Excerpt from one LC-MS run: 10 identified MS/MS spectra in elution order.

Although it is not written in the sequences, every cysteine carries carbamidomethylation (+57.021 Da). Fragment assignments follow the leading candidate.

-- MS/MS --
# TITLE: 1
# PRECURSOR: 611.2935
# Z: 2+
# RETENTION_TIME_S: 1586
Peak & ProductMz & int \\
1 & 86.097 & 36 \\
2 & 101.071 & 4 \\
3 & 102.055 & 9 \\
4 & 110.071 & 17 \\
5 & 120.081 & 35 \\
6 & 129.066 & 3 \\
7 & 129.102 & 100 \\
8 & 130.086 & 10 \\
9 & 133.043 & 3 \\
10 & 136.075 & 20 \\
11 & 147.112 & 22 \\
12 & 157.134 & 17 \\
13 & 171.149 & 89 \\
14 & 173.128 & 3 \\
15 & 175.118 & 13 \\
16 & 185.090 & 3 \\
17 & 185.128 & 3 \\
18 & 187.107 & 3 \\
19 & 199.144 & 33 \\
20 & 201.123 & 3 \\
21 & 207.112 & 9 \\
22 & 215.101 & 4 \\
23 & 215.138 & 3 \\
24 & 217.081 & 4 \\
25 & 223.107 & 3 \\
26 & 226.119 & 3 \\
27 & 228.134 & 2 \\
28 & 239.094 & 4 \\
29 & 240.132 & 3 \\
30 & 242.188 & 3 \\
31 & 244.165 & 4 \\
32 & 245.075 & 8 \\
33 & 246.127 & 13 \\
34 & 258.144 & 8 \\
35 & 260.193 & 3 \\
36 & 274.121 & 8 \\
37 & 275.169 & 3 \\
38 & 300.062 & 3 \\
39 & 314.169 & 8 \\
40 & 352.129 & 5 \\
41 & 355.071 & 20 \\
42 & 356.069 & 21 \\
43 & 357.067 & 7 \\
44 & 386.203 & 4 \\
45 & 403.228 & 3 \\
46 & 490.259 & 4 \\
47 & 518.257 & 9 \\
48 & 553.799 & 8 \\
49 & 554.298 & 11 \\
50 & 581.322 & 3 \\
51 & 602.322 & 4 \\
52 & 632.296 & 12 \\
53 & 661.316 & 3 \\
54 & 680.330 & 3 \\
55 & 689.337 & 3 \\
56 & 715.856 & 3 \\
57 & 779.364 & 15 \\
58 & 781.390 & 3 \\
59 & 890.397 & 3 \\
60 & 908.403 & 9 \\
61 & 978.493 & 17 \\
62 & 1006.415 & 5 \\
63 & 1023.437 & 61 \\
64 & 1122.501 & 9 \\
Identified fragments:
y1 +K 147.112
y2 +Q 275.169
y3 +Q 403.228
y4 +D 518.257
y5 +N 632.296
y6 +F 779.364
y7 +E 908.403
y8 +D 1023.437
y9 +V 1122.501
b2 +VV 199.144
b3 +D 314.169
y1-H2O 129.102
y1-NH3 130.086
y2-NH3 258.144
y3-NH3 386.203
y7-H2O 890.397
y8-NH3 1006.415
a2 171.149
VD-CO internal 187.107
VD internal 215.101
DE-CO internal 217.081
DE internal 245.075
immonium Q 101.071
immonium E 102.055
immonium F 120.081
Shortlist:
* VVDEFNDQQK [firm]
Bonds covered: 9 of 9; Source protein: Ubiquitin-protein ligase E3C (100124113, A0A7M7G8E7); Position in protein: 984-993

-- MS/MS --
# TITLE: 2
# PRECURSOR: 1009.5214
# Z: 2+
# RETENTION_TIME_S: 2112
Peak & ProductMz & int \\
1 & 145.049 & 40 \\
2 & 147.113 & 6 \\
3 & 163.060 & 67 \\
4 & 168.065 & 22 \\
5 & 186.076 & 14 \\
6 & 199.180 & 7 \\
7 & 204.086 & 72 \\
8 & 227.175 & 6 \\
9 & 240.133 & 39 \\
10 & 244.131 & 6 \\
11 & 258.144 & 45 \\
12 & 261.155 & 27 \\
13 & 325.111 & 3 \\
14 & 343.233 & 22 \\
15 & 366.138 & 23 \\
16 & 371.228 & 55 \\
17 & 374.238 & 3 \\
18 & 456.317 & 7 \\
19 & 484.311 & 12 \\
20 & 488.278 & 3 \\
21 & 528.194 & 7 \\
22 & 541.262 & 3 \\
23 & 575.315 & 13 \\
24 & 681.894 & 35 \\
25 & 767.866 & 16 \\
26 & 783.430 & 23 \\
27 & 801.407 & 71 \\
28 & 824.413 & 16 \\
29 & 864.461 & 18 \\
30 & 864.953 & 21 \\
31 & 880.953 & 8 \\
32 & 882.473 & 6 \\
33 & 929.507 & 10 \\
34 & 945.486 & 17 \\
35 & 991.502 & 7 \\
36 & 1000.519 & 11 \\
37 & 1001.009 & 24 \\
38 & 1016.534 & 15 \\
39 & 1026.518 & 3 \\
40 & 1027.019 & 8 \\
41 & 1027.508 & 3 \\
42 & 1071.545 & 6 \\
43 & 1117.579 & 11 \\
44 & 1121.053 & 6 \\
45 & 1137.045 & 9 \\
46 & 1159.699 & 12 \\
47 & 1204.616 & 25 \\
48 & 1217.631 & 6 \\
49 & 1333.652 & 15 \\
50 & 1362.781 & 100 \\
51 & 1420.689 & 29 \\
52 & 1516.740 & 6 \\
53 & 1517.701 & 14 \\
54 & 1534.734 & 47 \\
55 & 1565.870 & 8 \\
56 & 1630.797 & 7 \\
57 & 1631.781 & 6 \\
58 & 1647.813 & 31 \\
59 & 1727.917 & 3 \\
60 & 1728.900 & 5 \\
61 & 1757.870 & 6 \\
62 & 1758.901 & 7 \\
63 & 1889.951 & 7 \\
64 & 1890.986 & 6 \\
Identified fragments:
y1 +K 147.113
y2 +N 261.155
y3 +I 374.238
y4 +N 488.278
y5 +S 575.315
y7 +PE 801.407
y8 +K 929.507
y9 +S 1016.534
y10 +T 1117.579
y11 +S 1204.616
y12 +E 1333.652
y13 +S 1420.689
y14 +N 1534.734
y14(2+) 767.866
y15 +I 1647.813
y15(2+) 824.413
y16(2+) +I 880.953
b3 +GSL 258.144
b4 +I 371.228
b5 +I 484.311
b12 1217.631
b17 1757.870
y2-NH3 244.131
y14-NH3 1517.701
y15-NH3 1630.797
b3-H2O 240.133
a4 343.233
a5 456.317
parent-H2O(2+) 1000.519
parent-NH3(2+) 1001.009
LI-CO internal 199.180
LI internal 227.175
PESNI internal 541.262
Shortlist:
* GSLIINSESTSKPESNINK [firm]
Bonds covered: 15 of 18

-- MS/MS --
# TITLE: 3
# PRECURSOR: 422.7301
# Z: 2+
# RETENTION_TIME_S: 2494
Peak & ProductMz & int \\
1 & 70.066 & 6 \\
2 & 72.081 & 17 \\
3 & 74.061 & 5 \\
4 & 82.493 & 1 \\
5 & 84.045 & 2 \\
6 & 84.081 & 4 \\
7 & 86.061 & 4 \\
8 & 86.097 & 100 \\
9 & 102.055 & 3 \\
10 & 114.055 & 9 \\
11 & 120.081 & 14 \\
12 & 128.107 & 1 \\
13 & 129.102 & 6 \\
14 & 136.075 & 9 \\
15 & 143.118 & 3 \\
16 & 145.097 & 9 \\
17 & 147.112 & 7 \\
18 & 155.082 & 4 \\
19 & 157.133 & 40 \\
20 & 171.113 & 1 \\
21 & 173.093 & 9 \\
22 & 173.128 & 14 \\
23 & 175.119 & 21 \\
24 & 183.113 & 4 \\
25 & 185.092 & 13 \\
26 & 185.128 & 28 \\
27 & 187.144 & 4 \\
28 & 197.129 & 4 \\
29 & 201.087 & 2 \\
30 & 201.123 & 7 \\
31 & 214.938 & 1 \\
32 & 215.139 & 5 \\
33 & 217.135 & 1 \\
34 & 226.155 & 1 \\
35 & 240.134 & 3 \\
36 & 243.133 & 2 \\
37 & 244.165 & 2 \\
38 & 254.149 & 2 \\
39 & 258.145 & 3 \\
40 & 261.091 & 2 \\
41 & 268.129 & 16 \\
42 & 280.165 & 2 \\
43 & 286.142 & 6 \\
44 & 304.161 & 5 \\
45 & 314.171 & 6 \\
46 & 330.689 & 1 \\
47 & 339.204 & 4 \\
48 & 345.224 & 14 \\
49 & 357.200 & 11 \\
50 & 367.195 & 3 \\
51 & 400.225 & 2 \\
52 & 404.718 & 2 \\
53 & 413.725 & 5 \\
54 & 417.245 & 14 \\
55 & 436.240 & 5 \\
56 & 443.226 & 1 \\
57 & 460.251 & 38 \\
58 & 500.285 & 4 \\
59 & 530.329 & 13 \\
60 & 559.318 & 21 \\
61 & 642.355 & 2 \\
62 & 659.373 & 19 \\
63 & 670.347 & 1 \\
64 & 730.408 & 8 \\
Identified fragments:
y1 +R 175.119
y3 +AV 345.224
y4 +D 460.251
y5 +V 559.318
y5(2+) 280.165
y6(2+) +T 330.689
b1 +[Acetyl]-A 114.055
b2 +A 185.092
b3 +T 286.142
b7 670.347
y4-NH3 443.226
y6-H2O 642.355
y7-H2O(2+) 357.200
b3-H2O 268.129
b4-H2O 367.195
a1 86.061
a3 258.145
parent-H2O(2+) 413.725
immonium V 72.081
immonium T 74.061
Shortlist:
* [Acetyl]-AATVDAVR [firm]
Bonds covered: 6 of 7; Source protein: AAA+ ATPase domain-containing protein (100117671, A0A7M7IML9); Position in protein: 2-9
Further peaks fit a co-eluting peptide: LAEILER (2+), giving b2 185.128, y2 304.161, b3 314.171, y3 417.245, y4 530.329, y5 659.373, y6 730.408

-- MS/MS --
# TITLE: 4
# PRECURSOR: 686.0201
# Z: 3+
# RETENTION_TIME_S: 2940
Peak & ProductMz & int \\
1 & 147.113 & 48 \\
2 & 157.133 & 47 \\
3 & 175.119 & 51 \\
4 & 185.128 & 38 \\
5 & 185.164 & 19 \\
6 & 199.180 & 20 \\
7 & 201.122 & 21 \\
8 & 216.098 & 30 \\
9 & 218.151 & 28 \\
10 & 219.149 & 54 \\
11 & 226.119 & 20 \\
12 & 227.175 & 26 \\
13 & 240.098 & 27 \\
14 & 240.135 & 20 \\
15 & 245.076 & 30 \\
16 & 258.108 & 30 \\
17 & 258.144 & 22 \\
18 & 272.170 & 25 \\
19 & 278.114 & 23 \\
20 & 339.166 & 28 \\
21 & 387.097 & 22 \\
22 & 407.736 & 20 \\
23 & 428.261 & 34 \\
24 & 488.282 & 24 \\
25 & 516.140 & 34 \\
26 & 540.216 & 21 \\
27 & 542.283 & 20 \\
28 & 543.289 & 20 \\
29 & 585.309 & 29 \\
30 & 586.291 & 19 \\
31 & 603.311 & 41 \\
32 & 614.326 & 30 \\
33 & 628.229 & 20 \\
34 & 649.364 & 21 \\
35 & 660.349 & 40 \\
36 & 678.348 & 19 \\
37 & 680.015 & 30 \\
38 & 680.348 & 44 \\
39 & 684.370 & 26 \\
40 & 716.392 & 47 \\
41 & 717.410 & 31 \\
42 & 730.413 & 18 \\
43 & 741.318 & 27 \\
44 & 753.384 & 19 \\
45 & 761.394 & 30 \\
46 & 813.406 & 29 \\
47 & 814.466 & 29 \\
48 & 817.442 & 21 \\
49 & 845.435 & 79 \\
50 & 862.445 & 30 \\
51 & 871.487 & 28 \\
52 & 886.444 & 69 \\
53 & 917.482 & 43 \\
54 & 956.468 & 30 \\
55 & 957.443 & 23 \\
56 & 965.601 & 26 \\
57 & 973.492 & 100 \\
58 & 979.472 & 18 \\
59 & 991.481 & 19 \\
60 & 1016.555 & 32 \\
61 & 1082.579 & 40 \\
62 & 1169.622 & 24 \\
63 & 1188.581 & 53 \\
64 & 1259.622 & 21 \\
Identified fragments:
y1 +K 147.113
y2 +A 218.151
y7 717.410
y8 +P 814.466
y8(2+) 407.736
y9 +G 871.487
y11 +PN 1082.579
y12 +S 1169.622
y12(2+) 585.309
y13(2+) +K 649.364
y2-NH3 201.122
b3-NH3 387.097
b4-NH3 516.140
b5-H2O 628.229
b6-H2O 741.318
b8-NH3 957.443
parent-H2O(3+) 680.015
parent-NH3(3+) 680.348
Shortlist:
* QCDELLKSPNGPSAEVLAK [good]
Bonds covered: 8 of 18; Source protein: Amidase domain-containing protein (100117731, A0A7M7TC23); Position in protein: 155-173
Further peaks fit a co-eluting peptide: IASQQELDEALR (2+), giving y1 175.119, b2 185.128, y4 488.282, y5 603.311, y6 716.392, y7 845.435, y8 973.492, y10 1188.581, y11 1259.622

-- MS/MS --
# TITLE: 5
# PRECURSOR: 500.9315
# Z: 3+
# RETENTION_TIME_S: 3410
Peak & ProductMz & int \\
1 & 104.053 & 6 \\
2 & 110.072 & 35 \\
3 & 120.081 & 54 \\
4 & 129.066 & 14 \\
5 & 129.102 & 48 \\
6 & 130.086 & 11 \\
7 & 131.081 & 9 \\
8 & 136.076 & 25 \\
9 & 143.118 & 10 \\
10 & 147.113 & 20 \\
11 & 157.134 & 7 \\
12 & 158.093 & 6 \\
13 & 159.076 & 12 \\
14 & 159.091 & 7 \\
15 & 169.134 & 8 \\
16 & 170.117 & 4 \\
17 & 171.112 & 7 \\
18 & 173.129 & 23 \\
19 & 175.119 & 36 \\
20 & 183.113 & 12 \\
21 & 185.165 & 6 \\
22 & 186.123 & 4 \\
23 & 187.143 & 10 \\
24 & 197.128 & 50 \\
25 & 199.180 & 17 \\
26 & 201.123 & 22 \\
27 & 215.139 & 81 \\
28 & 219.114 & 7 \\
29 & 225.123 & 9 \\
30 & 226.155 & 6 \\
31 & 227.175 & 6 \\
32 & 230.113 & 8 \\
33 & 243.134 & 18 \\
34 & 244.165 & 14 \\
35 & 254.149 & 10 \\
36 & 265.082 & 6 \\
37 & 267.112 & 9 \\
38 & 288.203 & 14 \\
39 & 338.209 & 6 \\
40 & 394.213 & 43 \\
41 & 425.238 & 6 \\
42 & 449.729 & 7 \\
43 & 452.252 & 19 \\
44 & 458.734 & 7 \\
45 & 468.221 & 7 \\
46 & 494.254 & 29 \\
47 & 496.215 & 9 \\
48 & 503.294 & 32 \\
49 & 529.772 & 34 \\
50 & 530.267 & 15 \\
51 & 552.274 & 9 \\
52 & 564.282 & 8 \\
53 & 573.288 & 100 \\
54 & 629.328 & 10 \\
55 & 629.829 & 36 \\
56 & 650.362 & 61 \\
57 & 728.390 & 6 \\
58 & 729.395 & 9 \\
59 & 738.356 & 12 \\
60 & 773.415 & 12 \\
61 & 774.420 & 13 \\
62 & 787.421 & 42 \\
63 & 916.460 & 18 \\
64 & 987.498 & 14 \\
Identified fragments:
y1 +R 175.119
y2 +I 288.203
y4 +SQ 503.294
y5 +F 650.362
y6 +H 787.421
y6(2+) 394.213
y7 +E 916.460
y7(2+) 458.734
y8 +A 987.498
y8(2+) 494.254
y9(2+) +A 529.772
y10(2+) +S 573.288
y11(2+) +L 629.829
b2 +EI 243.134
y1-NH3 158.093
y7-H2O(2+) 449.729
y10-H2O(2+) 564.282
b2-H2O 225.123
b3-H2O 338.209
b4-H2O 425.238
a2 215.139
SA-CO internal 131.081
SA internal 159.076
LS-CO internal 173.129
LS-H2O internal 183.113
IL-CO internal 199.180
LS internal 201.123
IL internal 227.175
SAA internal 230.113
immonium H 110.072
immonium F 120.081
Shortlist:
* EILSAAEHFSQIR [firm]
Bonds covered: 10 of 12; Source protein: RING-type domain-containing protein (A0A7M7HCY7); Position in protein: 168-180

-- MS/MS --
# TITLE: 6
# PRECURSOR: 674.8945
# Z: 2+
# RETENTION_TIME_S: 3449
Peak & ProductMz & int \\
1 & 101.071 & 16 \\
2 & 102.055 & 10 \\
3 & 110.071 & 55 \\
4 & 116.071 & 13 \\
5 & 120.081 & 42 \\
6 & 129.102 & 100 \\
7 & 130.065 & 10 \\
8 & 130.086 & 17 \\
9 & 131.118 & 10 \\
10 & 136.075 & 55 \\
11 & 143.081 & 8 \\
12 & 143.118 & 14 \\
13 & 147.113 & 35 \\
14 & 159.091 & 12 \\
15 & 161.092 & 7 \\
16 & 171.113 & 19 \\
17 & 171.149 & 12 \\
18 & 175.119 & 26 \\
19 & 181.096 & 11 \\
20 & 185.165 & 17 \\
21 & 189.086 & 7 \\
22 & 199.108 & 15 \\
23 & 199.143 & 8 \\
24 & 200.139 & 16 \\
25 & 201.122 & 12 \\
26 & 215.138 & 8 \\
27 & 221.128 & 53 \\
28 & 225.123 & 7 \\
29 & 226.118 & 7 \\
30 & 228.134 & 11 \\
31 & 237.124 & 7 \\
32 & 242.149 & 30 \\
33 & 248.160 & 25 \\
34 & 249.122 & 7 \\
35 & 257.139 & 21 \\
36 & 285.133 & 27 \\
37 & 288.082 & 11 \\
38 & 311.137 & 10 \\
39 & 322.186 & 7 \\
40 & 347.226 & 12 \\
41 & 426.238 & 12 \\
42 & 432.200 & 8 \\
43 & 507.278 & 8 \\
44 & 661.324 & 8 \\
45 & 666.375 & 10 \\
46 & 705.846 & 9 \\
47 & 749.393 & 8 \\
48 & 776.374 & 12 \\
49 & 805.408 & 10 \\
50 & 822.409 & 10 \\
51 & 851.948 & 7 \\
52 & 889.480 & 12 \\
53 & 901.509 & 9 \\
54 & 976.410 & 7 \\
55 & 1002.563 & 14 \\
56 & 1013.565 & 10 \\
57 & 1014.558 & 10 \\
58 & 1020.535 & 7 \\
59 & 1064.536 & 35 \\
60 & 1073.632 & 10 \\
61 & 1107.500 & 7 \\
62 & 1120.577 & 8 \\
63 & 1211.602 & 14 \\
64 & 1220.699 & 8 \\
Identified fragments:
y1 +K 147.113
y2 +T 248.160
y3 +V 347.226
y10 1073.632
y11 +F 1220.699
b8 889.480
b9 +I 1002.563
y1-H2O 129.102
y1-NH3 130.086
parent-NH3(2+) 666.375
immonium F 120.081
Shortlist:
* KFDNSIALIVTK [firm]
Bonds covered: 6 of 11; Source protein: G domain-containing protein (107980959, A0A7M7J2Y3); Position in protein: 176-187

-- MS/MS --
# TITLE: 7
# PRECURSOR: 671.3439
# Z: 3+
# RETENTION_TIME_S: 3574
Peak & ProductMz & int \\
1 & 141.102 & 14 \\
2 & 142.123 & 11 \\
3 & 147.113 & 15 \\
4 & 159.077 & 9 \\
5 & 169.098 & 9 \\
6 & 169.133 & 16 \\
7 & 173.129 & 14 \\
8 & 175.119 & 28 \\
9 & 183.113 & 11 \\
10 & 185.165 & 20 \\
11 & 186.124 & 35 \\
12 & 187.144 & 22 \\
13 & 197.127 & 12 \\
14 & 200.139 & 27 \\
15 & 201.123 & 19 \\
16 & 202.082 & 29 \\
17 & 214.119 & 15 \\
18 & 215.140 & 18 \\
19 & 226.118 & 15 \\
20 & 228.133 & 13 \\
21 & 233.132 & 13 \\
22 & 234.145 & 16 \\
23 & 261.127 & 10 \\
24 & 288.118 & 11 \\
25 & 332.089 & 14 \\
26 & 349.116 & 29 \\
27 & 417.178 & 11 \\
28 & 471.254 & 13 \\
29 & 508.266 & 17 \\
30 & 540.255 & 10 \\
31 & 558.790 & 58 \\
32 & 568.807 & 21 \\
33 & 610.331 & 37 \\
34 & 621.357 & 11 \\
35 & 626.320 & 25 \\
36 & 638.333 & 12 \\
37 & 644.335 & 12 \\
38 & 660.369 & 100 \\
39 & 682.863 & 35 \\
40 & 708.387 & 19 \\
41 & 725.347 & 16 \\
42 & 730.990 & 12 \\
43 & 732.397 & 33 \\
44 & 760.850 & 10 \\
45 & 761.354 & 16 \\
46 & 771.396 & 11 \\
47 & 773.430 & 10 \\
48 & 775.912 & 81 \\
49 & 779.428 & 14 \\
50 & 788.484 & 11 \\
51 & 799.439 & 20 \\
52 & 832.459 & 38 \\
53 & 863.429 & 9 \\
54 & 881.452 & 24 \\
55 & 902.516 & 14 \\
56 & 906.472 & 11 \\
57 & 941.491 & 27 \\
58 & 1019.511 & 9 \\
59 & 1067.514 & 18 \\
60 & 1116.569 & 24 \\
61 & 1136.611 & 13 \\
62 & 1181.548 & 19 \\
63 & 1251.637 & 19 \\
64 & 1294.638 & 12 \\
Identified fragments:
y1 +R 175.119
y6 660.369
y8 +NK 902.516
y10 +SF 1136.611
y10(2+) 568.807
y11 +D 1251.637
y11(2+) 626.320
y12(2+) +I 682.863
y13(2+) +V 732.397
y14(2+) +S 775.912
y15(2+) +L 832.459
b2 +SN 202.082
b3 +M[Oxidation] 349.116
b3-NH3 332.089
Shortlist:
* SNM[Oxidation]LSVIDSFNKPSTSLR [firm]
Bonds covered: 10 of 17; Source protein: Uncharacterized protein (A0A7M7Q3P4); Position in protein: 1220-1237

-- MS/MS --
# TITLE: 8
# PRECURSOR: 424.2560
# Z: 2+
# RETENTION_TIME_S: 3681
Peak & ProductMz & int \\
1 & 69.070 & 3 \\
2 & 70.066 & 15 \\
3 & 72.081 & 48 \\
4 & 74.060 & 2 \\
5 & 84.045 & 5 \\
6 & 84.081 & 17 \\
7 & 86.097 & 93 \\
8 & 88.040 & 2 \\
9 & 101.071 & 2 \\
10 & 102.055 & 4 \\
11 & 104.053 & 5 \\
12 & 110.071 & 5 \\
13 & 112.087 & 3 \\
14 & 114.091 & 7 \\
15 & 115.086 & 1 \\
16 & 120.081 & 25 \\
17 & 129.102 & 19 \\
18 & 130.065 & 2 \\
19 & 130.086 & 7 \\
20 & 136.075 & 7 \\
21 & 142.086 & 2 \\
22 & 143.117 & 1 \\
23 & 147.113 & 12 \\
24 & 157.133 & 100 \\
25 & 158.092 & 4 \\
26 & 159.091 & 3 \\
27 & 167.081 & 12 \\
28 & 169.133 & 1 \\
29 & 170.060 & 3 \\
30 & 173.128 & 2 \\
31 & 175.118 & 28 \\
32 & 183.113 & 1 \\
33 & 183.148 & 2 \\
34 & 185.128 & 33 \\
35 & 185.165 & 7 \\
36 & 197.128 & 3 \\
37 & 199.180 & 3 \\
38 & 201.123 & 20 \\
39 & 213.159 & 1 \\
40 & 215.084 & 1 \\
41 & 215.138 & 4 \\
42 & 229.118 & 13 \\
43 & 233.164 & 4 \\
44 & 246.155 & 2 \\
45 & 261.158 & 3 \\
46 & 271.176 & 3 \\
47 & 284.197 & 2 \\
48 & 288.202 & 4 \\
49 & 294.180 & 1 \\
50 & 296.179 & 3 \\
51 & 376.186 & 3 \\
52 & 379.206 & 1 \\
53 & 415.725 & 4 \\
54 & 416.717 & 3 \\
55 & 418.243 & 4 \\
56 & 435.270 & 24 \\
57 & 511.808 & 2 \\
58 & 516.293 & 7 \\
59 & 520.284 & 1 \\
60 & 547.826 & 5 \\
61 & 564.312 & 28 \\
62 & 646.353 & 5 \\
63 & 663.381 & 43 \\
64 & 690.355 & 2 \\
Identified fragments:
y1 +R 175.118
y2 +L 288.202
y3 +F 435.270
y4 +E 564.312
y5 +V 663.381
b2 +AI 185.128
b3 +V 284.197
y1-NH3 158.092
y2-NH3 271.176
y3-NH3 418.243
y5-NH3 646.353
a2 157.133
IV-CO internal 185.165
VE-CO internal 201.123
IV internal 213.159
VE internal 229.118
FL-CO internal 233.164
FL internal 261.158
VEF internal 376.186
immonium V 72.081
immonium E-H2O 84.045
immonium L/I 86.097
immonium E 102.055
immonium R-NH3 112.087
immonium F 120.081
Shortlist:
* AIVEFLR [good]
* ALVEFLR [speculative]
The I/L forms fit the peaks equally well.
Bonds covered: 5 of 6

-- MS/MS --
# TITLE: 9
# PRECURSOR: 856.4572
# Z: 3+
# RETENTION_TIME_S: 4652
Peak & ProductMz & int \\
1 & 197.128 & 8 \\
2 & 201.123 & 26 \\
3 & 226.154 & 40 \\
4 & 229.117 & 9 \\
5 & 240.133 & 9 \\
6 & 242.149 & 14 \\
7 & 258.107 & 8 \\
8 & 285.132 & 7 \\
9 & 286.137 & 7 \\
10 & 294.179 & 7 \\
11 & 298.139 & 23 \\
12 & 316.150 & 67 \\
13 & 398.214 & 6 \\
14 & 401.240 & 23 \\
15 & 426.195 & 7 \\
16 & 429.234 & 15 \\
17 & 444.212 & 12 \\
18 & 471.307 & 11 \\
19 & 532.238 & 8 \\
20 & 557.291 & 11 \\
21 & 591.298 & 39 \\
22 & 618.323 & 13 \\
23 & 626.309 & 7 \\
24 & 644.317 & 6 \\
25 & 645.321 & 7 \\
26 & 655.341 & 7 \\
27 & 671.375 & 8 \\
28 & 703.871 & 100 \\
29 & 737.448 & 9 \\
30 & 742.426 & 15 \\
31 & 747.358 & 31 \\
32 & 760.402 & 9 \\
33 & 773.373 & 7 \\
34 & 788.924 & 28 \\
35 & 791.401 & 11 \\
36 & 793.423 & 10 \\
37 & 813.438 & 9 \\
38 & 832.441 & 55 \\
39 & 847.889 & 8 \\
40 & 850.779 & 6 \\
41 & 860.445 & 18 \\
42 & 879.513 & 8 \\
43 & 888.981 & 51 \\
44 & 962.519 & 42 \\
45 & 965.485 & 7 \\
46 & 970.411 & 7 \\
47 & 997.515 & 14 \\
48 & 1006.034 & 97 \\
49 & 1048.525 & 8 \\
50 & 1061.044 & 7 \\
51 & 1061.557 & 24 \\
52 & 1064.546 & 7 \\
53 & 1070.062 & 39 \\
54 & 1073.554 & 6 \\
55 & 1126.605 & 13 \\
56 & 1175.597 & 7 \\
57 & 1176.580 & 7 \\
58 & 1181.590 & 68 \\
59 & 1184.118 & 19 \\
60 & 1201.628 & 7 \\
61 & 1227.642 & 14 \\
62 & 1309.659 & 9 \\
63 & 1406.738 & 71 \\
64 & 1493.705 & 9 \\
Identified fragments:
y5 618.323
y6 +E 747.358
y7 +I 860.445
y8 +H 997.515
y10 +PS 1181.590
y10(2+) 591.298
y11(2+) +K 655.341
y12 +P 1406.738
y12(2+) 703.871
y14(2+) +GI 788.924
y15(2+) +S 832.441
y16(2+) +L 888.981
y17(2+) +F 962.519
y18(2+) +S 1006.034
y19(2+) +Q 1070.062
y20(2+) +L 1126.605
y21(2+) +D 1184.118
y22(2+) +S 1227.642
b2 +LS 201.123
b3 +D 316.150
b4 +L 429.234
b5 +Q 557.291
b6 +S 644.317
b7 +F 791.401
b10 +LSG 1048.525
y19-NH3(2+) 1061.557
y21-NH3(2+) 1175.597
b3-H2O 298.139
b6-H2O 626.309
b7-H2O 773.373
a4 401.240
parent-NH3(3+) 850.779
PK internal 226.154
DL internal 229.117
LQ internal 242.149
SDLQ internal 444.212
Shortlist:
* LSDLQSFLSGIPKPSHIESEVQR [firm]
Bonds covered: 17 of 22; Source protein: Proteasomal ubiquitin receptor ADRM1 homolog (A0A7M7QEB7); Position in protein: 253-275

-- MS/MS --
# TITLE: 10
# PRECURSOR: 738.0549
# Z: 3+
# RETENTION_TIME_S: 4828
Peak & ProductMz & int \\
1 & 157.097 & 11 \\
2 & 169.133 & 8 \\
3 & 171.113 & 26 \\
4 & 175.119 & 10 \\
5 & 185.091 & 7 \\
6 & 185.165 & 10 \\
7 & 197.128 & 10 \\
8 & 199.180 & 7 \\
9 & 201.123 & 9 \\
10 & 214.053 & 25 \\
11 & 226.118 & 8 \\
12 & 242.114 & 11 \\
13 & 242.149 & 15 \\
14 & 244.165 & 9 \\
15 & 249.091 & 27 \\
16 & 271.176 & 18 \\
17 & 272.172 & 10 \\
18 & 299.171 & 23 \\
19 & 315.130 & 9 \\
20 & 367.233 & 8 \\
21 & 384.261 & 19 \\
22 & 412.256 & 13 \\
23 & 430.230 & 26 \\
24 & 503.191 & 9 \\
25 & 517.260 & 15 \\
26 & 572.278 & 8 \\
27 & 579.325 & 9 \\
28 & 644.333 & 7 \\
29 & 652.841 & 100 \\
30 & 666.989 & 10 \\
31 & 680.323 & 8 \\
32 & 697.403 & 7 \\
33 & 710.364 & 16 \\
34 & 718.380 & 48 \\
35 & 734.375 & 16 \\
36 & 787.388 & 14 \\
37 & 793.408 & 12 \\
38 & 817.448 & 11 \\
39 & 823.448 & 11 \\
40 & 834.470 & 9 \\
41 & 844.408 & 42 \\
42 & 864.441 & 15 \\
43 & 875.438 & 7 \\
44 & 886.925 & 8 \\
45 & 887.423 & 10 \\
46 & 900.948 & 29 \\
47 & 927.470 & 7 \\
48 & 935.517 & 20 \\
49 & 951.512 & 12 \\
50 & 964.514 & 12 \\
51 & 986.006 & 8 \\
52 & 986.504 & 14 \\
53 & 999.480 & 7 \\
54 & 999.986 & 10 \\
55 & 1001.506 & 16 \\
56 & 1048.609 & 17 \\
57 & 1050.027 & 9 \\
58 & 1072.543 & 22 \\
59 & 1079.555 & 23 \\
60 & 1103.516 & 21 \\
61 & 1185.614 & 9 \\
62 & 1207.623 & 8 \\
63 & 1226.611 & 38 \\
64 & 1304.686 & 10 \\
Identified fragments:
y4 430.230
y5 +S 517.260
y6 +Y 680.323
y7 +L 793.408
y8 +A 864.441
y9 +H 1001.506
y10 +A 1072.543
y11 +I 1185.614
y14(2+) +CDL 787.388
y15(2+) +N 844.408
y16(2+) +I 900.948
y18(2+) +GL 986.006
y20(2+) +GA 1050.027
b2 +LG 171.113
b3 +A 242.149
b4 +G 299.171
b5 +L 412.256
b14(2+) 710.364
a4 271.176
a5 384.261
SPG internal 242.114
INCD internal 503.191
y18(2+) 13C 986.504
Shortlist:
* LGAGLINCDLIAHALYSPGEK [firm]
Bonds covered: 15 of 20; Source protein: Bifunctional coenzyme A synthase (A0A7M7HDD9); Position in protein: 344-364
Further peaks fit a co-eluting peptide: TM[Oxidation]FDFVPTEMIK (2+), giving b2 249.091, y6 718.380, y7 817.448, y8 964.514, y10 1226.611

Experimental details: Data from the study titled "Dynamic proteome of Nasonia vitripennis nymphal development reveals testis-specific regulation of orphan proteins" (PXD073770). The biological source of the sample is Nasonia vitripennis. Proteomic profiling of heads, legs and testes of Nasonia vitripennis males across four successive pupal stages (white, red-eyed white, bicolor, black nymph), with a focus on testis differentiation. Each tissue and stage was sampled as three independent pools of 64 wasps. Protease: trypsin. The instrument was Q Exactive HF.